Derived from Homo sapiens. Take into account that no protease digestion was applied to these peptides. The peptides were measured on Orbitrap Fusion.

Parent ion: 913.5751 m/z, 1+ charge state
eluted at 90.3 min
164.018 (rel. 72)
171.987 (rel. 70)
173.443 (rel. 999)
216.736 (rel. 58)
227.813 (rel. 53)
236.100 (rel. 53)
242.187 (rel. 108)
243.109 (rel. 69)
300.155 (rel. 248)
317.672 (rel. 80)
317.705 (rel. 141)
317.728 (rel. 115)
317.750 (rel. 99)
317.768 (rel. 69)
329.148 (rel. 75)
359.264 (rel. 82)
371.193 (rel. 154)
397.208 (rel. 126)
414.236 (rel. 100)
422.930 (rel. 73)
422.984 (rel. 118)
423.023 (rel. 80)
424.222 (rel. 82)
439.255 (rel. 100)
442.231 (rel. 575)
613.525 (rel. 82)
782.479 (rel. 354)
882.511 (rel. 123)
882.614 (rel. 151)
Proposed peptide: GELAAIKVI
P(correct): 75%
Alternatives: DALAAVKLI, 20%
Precursor neutral mass: 912.568 Da
What each peak is, assuming the first:
300.155	b3
359.264	y3
371.193	b4
414.236	a5
424.222	b5-H2O
442.231	b5
782.479	b8